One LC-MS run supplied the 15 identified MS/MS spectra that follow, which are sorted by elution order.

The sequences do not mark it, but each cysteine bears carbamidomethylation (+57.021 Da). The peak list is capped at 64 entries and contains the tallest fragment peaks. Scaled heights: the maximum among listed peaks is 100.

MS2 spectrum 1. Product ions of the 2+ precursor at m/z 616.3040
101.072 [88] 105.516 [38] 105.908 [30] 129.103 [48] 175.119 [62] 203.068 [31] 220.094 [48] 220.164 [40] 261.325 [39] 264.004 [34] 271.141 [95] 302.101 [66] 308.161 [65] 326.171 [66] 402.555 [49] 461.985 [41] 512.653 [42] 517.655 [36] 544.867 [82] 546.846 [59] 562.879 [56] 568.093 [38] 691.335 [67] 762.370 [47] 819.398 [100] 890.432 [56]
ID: AAQAAGASSGGAAGGK 0.90
Calculated mass: 1230.5953 Da
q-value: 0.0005
Peak labels:
  691.335 y9
  762.370 y10
  819.398 y11
  890.432 y12
  271.141 b3
  129.103 y1-H2O
  101.072 immonium Q

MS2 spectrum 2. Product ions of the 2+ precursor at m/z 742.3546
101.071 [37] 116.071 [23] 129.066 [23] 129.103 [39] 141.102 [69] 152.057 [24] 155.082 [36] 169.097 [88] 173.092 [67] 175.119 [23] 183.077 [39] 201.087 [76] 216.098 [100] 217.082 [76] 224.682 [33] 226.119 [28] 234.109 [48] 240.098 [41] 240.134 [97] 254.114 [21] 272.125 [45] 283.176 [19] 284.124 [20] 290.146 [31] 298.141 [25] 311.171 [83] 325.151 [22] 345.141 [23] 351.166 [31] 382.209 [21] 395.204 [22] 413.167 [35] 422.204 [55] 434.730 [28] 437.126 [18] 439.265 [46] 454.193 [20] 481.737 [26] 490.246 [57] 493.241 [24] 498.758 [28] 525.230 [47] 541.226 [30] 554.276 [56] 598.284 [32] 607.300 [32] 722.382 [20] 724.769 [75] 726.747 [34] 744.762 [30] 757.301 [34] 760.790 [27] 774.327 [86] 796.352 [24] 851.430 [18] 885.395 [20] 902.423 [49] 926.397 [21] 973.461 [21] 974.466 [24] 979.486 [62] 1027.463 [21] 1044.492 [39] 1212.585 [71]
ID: EAAPAAAKPADEQQS 0.99
Calculated mass: 1482.6951 Da
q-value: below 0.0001
Peak labels:
  234.109 y2
  774.327 y7
  902.423 y8
  973.461 y9
  1044.492 y10
  1212.585 y12
  201.087 b2
  272.125 b3
  216.098 y2-H2O
  217.082 y2-NH3
  345.141 y3-NH3
  757.301 y7-NH3
  885.395 y8-NH3
  1027.463 y10-NH3
  598.284 y12-NH3^2+
  183.077 b2-H2O
  254.114 b3-H2O
  351.166 b4-H2O
  422.204 b5-H2O
  493.241 b6-H2O
  173.092 a2
  240.134 AAP internal
  284.124 PAD internal
  311.171 AAPA internal
  413.167 PADE internal
  439.265 PAAAK internal
  541.226 PADEQ internal
  101.071 immonium Q
  974.466 y9 isotope

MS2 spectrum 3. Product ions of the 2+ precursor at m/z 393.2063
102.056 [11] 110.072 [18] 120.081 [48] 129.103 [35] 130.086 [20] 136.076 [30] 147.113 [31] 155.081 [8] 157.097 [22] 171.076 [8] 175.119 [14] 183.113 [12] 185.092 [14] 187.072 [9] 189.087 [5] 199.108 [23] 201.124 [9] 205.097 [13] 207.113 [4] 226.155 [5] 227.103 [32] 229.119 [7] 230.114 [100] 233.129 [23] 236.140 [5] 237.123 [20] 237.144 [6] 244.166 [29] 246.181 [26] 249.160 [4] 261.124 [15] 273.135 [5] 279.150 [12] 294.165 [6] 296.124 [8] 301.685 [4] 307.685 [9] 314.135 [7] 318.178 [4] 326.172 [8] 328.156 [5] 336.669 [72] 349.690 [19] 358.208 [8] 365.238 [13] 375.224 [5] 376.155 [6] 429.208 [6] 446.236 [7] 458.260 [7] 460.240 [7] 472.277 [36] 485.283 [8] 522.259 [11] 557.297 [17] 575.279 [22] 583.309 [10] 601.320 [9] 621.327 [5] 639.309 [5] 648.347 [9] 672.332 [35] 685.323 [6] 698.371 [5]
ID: SPEPEVK 0.99
Calculated mass: 784.3967 Da
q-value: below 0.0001
Peak labels:
  147.113 y1
  246.181 y2
  375.224 y3
  472.277 y4
  601.320 y5
  698.371 y6
  349.690 y6^2+
  185.092 b2
  314.135 b3
  129.103 y1-H2O
  130.086 y1-NH3
  583.309 y5-H2O
  296.124 b3-H2O
  157.097 a2
  326.172 PEV internal
  102.056 immonium E

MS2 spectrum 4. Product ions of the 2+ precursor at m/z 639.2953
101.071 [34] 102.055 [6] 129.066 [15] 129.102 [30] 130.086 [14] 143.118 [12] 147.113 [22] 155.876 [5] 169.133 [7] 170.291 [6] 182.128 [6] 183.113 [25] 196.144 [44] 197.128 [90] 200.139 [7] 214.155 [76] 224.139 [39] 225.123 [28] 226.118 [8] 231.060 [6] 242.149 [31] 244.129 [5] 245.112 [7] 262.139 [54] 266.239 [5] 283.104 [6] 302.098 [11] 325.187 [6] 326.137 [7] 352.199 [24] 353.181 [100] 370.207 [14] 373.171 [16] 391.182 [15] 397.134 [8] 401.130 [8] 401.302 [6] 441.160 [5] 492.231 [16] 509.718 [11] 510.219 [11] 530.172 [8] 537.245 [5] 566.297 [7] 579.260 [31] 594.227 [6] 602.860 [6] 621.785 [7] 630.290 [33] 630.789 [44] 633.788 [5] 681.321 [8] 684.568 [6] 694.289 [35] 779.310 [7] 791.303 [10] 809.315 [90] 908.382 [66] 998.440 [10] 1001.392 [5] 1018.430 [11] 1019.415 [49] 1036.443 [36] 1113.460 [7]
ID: QLQVDDSTEDK 0.99
Calculated mass: 1276.5783 Da
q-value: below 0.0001
Peak labels:
  147.113 y1
  262.139 y2
  391.182 y3
  492.231 y4
  579.260 y5
  694.289 y6
  809.315 y7
  908.382 y8
  1036.443 y9
  242.149 b2
  370.207 b3
  129.102 y1-H2O
  130.086 y1-NH3
  244.129 y2-H2O
  245.112 y2-NH3
  373.171 y3-H2O
  791.303 y7-H2O
  1018.430 y9-H2O
  1019.415 y9-NH3
  509.718 y9-H2O^2+
  224.139 b2-H2O
  225.123 b2-NH3
  352.199 b3-H2O
  353.181 b3-NH3
  566.297 b5-H2O
  681.321 b6-H2O
  998.440 b9-H2O
  1113.460 b10-H2O
  101.071 a1
  214.155 a2
  630.290 prec-H2O^2+
  231.060 DD internal
  102.055 immonium E
  510.219 y9-H2O^2+ isotope
  630.789 prec-H2O^2+ isotope

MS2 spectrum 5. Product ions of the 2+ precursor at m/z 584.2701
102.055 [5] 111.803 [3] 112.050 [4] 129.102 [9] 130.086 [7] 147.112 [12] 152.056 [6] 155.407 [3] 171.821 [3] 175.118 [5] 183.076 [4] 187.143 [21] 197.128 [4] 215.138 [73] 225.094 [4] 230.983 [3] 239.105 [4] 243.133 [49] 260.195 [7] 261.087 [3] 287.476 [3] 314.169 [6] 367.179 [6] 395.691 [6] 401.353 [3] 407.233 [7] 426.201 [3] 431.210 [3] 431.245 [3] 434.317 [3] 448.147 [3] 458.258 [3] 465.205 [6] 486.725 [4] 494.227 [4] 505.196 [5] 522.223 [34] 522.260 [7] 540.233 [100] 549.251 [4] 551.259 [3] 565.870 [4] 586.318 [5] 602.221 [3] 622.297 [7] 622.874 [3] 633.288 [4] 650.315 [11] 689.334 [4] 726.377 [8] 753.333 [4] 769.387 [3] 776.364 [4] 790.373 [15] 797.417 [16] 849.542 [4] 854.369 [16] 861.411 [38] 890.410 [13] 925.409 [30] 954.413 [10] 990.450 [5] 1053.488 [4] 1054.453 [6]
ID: LEAGM[Oxidation]QDM[Oxidation]LK 0.99
Calculated mass: 1166.5311 Da
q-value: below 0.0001
Peak labels:
  147.112 y1
  260.195 y2
  407.233 y3
  522.260 y4
  650.315 y5
  854.369 y7
  925.409 y8
  1054.453 y9
  243.133 b2
  314.169 b3
  129.102 y1-H2O
  130.086 y1-NH3
  458.258 y4-CH4SO
  586.318 y5-CH4SO
  633.288 y5-NH3
  790.373 y7-CH4SO
  861.411 y8-CH4SO
  990.450 y9-CH4SO
  215.138 a2
  448.147 GM[Oxidation]QD internal
  102.055 immonium E

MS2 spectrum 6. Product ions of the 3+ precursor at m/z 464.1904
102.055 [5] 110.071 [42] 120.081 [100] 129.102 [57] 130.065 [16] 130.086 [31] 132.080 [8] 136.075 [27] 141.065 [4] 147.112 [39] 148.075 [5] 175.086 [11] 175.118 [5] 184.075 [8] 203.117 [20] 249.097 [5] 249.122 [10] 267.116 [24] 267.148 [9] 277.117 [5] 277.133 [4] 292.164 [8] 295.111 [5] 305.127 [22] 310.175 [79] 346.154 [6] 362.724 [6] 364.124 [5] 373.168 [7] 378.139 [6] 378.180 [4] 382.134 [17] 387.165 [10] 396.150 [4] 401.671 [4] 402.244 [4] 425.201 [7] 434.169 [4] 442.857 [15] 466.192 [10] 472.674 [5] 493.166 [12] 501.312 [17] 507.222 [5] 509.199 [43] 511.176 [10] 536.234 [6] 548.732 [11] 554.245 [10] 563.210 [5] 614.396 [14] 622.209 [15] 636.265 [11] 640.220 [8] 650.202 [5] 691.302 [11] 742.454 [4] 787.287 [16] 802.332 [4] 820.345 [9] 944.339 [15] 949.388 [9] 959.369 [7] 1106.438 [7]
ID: M[Oxidation]FFEEHEDYK 0.99
Calculated mass: 1389.5547 Da
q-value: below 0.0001
Peak labels:
  147.112 y1
  310.175 y2
  425.201 y3
  554.245 y4
  691.302 y5
  346.154 y5^2+
  820.345 y6
  949.388 y7
  548.732 y8^2+
  295.111 b2
  129.102 y1-H2O
  130.086 y1-NH3
  292.164 y2-H2O
  536.234 y4-H2O
  802.332 y6-H2O
  401.671 y6-H2O^2+
  466.192 y7-H2O^2+
  378.180 b3-CH4SO
  507.222 b4-CH4SO
  636.265 b5-CH4SO
  267.116 a2
  442.857 prec-CH4SO^3+
  249.122 FE-CO internal
  277.117 FE internal
  364.124 HED-H2O internal
  378.139 EEH-H2O internal
  382.134 HED internal
  396.150 EEH internal
  511.176 EHED internal
  102.055 immonium E
  110.071 immonium H
  120.081 immonium F
  136.075 immonium Y
Probable second peptide in the scan: ADQIVNLR/2 at m/z 464.76, with y1 175.118, y3 402.244, y4 501.312, y5 614.396, y6 742.454

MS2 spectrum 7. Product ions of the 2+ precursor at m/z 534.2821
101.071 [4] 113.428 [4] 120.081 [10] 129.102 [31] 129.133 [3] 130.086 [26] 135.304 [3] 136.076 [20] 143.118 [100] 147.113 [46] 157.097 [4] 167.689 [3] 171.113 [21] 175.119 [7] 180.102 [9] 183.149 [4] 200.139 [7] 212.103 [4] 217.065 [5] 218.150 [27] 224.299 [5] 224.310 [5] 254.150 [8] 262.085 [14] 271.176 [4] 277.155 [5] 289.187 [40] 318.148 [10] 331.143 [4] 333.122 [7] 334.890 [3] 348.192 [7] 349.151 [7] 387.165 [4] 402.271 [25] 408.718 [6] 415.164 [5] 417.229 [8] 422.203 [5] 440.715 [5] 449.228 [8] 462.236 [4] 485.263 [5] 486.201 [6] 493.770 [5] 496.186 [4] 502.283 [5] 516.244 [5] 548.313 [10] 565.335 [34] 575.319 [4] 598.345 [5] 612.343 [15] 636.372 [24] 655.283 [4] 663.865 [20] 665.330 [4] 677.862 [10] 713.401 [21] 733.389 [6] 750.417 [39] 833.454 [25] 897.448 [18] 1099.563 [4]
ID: GLM[Oxidation]NAYLAAK 0.99
Calculated mass: 1066.5481 Da
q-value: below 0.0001
Peak labels:
  147.113 y1
  218.150 y2
  289.187 y3
  402.271 y4
  565.335 y5
  636.372 y6
  750.417 y7
  897.448 y8
  449.228 y8^2+
  171.113 b2
  318.148 b3
  129.102 y1-H2O
  130.086 y1-NH3
  200.139 y2-H2O
  271.176 y3-H2O
  548.313 y5-NH3
  733.389 y7-NH3
  833.454 y8-CH4SO
  417.229 y8-CH4SO^2+
  440.715 y8-NH3^2+
  254.150 b3-CH4SO
  415.164 b4-NH3
  486.201 b5-NH3
  143.118 a2
  502.283 prec-CH4SO^2+
  262.085 M[Oxidation]N internal
  277.155 YL internal
  333.122 M[Oxidation]NA internal
  348.192 AYL internal
  349.151 NAY internal
  462.236 NAYL internal
  496.186 M[Oxidation]NAY internal
  136.076 immonium Y

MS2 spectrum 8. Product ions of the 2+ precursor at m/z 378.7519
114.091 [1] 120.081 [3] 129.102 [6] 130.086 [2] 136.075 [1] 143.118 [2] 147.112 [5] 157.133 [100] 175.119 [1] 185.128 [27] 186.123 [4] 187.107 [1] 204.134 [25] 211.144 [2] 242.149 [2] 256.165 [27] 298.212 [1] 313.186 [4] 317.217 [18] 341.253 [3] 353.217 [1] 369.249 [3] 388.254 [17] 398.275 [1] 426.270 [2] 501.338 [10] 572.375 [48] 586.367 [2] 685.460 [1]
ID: AIALALGK 0.99
Calculated mass: 755.4905 Da
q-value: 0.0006
Peak labels:
  147.112 y1
  204.134 y2
  317.217 y3
  388.254 y4
  501.338 y5
  572.375 y6
  685.460 y7
  185.128 b2
  256.165 b3
  369.249 b4
  129.102 y1-H2O
  130.086 y1-NH3
  186.123 y2-H2O
  187.107 y2-NH3
  157.133 a2
  341.253 a4
  242.149 ALG internal
  298.212 IAL internal

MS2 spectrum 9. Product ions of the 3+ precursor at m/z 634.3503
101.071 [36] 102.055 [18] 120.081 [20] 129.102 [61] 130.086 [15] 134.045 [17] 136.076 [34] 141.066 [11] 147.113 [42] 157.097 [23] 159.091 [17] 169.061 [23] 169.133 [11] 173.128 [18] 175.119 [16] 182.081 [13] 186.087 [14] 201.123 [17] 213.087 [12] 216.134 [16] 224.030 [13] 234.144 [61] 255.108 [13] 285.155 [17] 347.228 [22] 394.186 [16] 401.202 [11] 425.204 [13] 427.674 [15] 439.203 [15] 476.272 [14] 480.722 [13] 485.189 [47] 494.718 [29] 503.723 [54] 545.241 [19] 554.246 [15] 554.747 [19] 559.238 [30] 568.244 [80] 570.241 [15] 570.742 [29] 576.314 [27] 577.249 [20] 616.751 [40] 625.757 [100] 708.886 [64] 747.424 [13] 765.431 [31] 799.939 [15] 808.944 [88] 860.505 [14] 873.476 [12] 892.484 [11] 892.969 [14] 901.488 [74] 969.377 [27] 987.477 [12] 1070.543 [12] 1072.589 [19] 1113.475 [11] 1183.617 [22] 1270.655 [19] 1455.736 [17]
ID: VGQSLSTRPDIIGTEISK 0.99
Calculated mass: 1900.0266 Da
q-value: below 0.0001
Peak labels:
  147.113 y1
  234.144 y2
  347.228 y3
  476.272 y4
  747.424 y7
  860.505 y8
  1072.589 y10
  708.886 y13^2+
  765.431 y14^2+
  808.944 y15^2+
  901.488 y17^2+
  157.097 b2
  285.155 b3
  130.086 y1-NH3
  216.134 y2-H2O
  799.939 y15-H2O^2+
  892.484 y17-H2O^2+
  892.969 y17-NH3^2+
  129.102 a2
  401.202 IGTE internal
  101.071 immonium Q
  102.055 immonium E

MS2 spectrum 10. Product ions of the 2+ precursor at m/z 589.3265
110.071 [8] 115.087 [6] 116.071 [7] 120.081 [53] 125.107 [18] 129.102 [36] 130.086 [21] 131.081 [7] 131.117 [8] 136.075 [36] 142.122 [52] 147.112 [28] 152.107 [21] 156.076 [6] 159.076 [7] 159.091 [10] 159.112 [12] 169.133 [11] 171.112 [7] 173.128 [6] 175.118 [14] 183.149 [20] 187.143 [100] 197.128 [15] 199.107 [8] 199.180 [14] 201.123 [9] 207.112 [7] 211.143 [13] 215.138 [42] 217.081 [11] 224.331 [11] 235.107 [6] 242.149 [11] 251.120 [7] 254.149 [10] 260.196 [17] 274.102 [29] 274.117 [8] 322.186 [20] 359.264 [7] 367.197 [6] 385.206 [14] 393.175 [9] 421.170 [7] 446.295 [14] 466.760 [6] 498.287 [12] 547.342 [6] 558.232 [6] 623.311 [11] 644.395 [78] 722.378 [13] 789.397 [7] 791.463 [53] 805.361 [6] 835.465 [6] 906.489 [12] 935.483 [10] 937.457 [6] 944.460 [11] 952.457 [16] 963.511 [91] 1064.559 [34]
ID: LTGDFPTSVLK 0.99
Calculated mass: 1176.6390 Da
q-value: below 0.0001
Peak labels:
  147.112 y1
  260.196 y2
  359.264 y3
  446.295 y4
  547.342 y5
  644.395 y6
  791.463 y7
  906.489 y8
  963.511 y9
  1064.559 y10
  215.138 b2
  129.102 y1-H2O
  130.086 y1-NH3
  197.128 b2-H2O
  254.149 b3-H2O
  187.143 a2
  131.081 TG-CO internal
  159.076 TG internal
  171.112 PT-CO internal
  199.107 PT internal
  274.102 TGD internal
  385.206 PTSV internal
  421.170 TGDF internal
  498.287 PTSVL internal
  120.081 immonium F

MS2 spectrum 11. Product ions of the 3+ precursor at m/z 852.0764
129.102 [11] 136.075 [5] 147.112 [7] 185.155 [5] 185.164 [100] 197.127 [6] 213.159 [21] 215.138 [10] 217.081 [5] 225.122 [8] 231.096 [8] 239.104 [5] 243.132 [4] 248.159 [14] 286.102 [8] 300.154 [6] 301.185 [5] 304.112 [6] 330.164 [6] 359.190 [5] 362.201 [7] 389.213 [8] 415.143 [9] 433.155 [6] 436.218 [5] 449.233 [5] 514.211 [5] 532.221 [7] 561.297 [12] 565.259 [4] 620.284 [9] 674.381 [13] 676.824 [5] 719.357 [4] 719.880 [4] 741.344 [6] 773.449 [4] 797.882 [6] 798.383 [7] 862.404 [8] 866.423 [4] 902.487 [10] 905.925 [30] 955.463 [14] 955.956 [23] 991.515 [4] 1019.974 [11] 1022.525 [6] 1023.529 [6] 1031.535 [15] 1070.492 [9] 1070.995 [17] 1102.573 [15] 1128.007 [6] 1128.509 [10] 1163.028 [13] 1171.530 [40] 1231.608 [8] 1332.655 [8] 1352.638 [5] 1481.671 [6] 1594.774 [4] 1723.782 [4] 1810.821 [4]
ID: LVSDTEVSELETNDRFVGGEETK 0.99
Calculated mass: 2553.2082 Da
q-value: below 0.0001
Peak labels:
  147.112 y1
  248.159 y2
  620.284 y6
  719.357 y7
  866.423 y8
  1022.525 y9
  1352.638 y12
  676.824 y12^2+
  1481.671 y13
  741.344 y13^2+
  1594.774 y14
  797.882 y14^2+
  1723.782 y15
  862.404 y15^2+
  1810.821 y16
  905.925 y16^2+
  955.463 y17^2+
  1019.974 y18^2+
  1070.492 y19^2+
  1128.007 y20^2+
  1171.530 y21^2+
  213.159 b2
  129.102 y1-H2O
  359.190 y3-H2O
  1163.028 y21-NH3^2+
  185.164 a2
  215.138 EL-CO internal
  217.081 DT internal
  225.122 EL-H2O internal
  231.096 TE internal
  243.132 EL internal
  286.102 SDT-H2O internal
  304.112 SDT internal
  330.164 TEV internal
  433.155 SDTE internal
  798.383 y14^2+ isotope
  955.956 y17^2+ isotope
  1023.529 y9 isotope
  1070.995 y19^2+ isotope
  1128.509 y20^2+ isotope

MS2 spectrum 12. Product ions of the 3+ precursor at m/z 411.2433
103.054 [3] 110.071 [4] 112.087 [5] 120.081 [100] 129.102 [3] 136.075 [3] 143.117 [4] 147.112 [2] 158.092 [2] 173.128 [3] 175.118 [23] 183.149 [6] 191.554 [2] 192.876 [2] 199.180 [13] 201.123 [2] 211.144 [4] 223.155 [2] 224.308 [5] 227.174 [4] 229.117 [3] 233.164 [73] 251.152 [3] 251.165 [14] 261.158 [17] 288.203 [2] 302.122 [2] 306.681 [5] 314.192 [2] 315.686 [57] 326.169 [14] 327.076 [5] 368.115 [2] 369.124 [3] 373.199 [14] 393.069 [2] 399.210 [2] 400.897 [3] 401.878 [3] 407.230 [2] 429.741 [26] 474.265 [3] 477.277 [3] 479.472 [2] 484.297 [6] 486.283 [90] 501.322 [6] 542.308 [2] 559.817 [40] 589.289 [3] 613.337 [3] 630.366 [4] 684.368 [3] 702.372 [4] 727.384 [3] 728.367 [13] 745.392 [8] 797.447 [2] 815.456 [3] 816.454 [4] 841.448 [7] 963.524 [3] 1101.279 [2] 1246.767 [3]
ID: LFLLDEGIRR 0.99
Calculated mass: 1230.7085 Da
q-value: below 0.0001
Peak labels:
  175.118 y1
  501.322 y4
  251.165 y4^2+
  630.366 y5
  315.686 y5^2+
  745.392 y6
  373.199 y6^2+
  429.741 y7^2+
  486.283 y8^2+
  559.817 y9^2+
  261.158 b2
  158.092 y1-NH3
  314.192 y2-NH3
  484.297 y4-NH3
  613.337 y5-NH3
  306.681 y5-H2O^2+
  727.384 y6-H2O
  728.367 y6-NH3
  841.448 y7-NH3
  477.277 y8-H2O^2+
  233.164 a2
  199.180 LL-CO internal
  201.123 LD-CO internal
  227.174 LL internal
  229.117 LD internal
  112.087 immonium R-NH3
  120.081 immonium F

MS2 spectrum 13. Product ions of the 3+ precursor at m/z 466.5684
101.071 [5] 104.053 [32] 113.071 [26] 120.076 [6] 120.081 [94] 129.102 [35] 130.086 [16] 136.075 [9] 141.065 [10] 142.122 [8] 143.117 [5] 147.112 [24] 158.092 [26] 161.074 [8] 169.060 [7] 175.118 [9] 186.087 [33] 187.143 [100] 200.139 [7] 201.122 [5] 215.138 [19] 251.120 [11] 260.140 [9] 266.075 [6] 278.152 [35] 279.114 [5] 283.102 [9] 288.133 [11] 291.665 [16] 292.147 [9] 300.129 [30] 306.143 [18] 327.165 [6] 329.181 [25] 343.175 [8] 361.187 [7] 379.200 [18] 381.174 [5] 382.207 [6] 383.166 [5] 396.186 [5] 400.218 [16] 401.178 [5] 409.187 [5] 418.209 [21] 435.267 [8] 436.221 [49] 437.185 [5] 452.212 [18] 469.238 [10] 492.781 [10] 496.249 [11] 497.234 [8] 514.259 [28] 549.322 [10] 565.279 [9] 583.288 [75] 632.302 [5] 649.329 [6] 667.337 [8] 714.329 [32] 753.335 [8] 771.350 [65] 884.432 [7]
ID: TINANIGMFGTMK 0.99
Calculated mass: 1396.6843 Da
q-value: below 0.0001
Peak labels:
  147.112 y1
  278.152 y2
  379.200 y3
  436.221 y4
  583.288 y5
  292.147 y5^2+
  714.329 y6
  771.350 y7
  884.432 y8
  215.138 b2
  329.181 b3
  400.218 b4
  514.259 b5
  129.102 y1-H2O
  130.086 y1-NH3
  260.140 y2-H2O
  361.187 y3-H2O
  418.209 y4-H2O
  565.279 y5-H2O
  753.335 y7-H2O
  382.207 b4-H2O
  496.249 b5-H2O
  497.234 b5-NH3
  667.337 b7-NH3
  187.143 a2
  158.092 NA-CO internal
  186.087 NA internal
  251.120 MF-CO internal
  279.114 MF internal
  288.133 FGT-H2O internal
  300.129 NAN internal
  306.143 FGT internal
  437.185 MFGT internal
  104.053 immonium M
  120.081 immonium F

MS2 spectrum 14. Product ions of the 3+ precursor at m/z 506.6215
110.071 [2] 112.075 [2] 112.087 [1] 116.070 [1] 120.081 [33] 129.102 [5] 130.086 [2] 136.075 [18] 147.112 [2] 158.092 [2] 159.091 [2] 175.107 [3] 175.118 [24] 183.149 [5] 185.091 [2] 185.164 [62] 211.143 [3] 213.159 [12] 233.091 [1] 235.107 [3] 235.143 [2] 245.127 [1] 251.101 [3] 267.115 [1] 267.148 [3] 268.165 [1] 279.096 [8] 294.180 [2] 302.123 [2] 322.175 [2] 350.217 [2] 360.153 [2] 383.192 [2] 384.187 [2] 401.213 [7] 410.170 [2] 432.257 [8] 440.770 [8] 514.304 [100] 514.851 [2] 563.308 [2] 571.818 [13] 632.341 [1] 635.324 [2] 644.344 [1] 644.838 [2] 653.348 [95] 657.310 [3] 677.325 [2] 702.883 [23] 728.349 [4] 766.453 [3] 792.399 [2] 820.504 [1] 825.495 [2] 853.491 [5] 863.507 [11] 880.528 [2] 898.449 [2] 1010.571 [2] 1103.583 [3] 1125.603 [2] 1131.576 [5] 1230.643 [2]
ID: LVYDFPIRIPER 0.95
Calculated mass: 1516.8402 Da
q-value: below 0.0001
Peak labels:
  175.118 y1
  401.213 y3
  880.528 y7
  440.770 y7^2+
  571.818 y9^2+
  653.348 y10^2+
  702.883 y11^2+
  213.159 b2
  158.092 y1-NH3
  384.187 y3-NH3
  766.453 y6-NH3
  863.507 y7-NH3
  432.257 y7-NH3^2+
  1010.571 y8-NH3
  1125.603 y9-NH3
  563.308 y9-NH3^2+
  644.344 y10-H2O^2+
  644.838 y10-NH3^2+
  185.164 a2
  183.149 PI-CO internal
  211.143 PI internal
  245.127 FP internal
  251.101 YD-CO internal
  279.096 YD internal
  360.153 DFP internal
  112.087 immonium R-NH3
  120.081 immonium F
  136.075 immonium Y

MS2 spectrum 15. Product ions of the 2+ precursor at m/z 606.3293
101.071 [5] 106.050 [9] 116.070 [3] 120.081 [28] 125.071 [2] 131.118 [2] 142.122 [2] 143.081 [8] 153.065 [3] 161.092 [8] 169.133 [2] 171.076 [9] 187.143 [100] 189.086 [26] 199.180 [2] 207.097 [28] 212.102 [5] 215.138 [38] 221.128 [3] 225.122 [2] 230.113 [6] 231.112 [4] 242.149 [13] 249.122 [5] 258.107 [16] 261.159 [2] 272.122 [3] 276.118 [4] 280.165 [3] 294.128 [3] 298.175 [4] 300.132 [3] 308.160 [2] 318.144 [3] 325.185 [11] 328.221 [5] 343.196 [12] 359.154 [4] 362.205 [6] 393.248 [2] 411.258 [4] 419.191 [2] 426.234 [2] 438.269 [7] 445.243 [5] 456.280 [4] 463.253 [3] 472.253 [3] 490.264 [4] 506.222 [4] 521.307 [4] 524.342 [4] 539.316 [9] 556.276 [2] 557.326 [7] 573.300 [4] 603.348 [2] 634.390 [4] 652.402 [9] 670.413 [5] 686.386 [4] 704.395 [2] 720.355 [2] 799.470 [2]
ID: TIIQTLFTSTS 0.99
Calculated mass: 1210.6445 Da
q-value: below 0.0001
Peak labels:
  106.050 y1
  207.097 y2
  294.128 y3
  215.138 b2
  328.221 b3
  456.280 b4
  557.326 b5
  670.413 b6
  189.086 y2-H2O
  276.118 y3-H2O
  438.269 b4-H2O
  539.316 b5-H2O
  652.402 b6-H2O
  799.470 b7-H2O
  187.143 a2
  212.102 QT-H2O internal
  221.128 FT-CO internal
  230.113 QT internal
  231.112 FT-H2O internal
  242.149 IQ internal
  249.122 FT internal
  261.159 LF internal
  325.185 IQT-H2O internal
  343.196 IQT internal
  362.205 TLF internal
  463.253 TLFT internal
  490.264 QTLF internal
  101.071 immonium Q
  120.081 immonium F

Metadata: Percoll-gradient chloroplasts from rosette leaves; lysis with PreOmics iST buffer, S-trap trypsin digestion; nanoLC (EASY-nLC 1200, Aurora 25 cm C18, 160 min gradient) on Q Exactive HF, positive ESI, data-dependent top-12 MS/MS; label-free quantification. enzyme=trypsin. Instrument: Q Exactive HF (fragmentation by HCD).